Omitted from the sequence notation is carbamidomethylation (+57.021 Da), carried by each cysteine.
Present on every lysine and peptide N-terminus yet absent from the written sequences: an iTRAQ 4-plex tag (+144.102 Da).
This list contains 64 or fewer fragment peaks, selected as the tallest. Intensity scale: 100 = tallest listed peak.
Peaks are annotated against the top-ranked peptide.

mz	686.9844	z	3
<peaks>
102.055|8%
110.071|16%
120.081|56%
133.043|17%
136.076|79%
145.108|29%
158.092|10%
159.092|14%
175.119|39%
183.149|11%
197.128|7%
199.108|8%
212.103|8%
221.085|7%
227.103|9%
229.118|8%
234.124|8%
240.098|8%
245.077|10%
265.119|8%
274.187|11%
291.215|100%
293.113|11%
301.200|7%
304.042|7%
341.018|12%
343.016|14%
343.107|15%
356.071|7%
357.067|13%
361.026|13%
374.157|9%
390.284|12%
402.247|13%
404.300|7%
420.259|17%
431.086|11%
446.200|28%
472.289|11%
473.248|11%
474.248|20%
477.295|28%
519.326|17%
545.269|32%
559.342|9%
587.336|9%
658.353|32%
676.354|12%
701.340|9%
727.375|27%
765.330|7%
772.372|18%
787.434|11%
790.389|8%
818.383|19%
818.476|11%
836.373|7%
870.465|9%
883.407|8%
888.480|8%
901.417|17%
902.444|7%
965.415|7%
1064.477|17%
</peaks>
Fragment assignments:
175.119  y1 +R
765.330  y5
836.373  y6 +A
965.415  y7 +E
446.200  b3 +EGD
545.269  b4 +V
658.353  b5 +L
818.383  b6 +C
158.092  y1-17
701.340  y5-64
772.372  y6-64
901.417  y7-64
1064.477  y8-64
790.389  a6
102.055  Imm-E
133.043  Imm-C(cam)
136.076  Imm-Y
159.092  Imm-W
145.108  whole tag
Best hit: EGDVLCIYEAEM(+15.99)QWR
Est. probability: 99%
Calculated monoisotopic mass: 2057.9308 Da
Precursor mass error: +0.3 ppm
Matched intensity: 38%
Cleavages seen: 8 of 14
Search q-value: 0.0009
Observed mass: 2057.931 Da
Residues the ladder does not order: E1-D3, I7-Y8, E11-W14

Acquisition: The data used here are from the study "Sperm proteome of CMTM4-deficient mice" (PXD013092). The sample originates from Mus musculus. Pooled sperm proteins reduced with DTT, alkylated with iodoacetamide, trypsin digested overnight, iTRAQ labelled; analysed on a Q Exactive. Sample conditions: material: sperm; itraq mix: Cmtm4 knockout and wild type. Peptides were produced with trypsin as the protease. What were the spectra measured on? Q Exactive.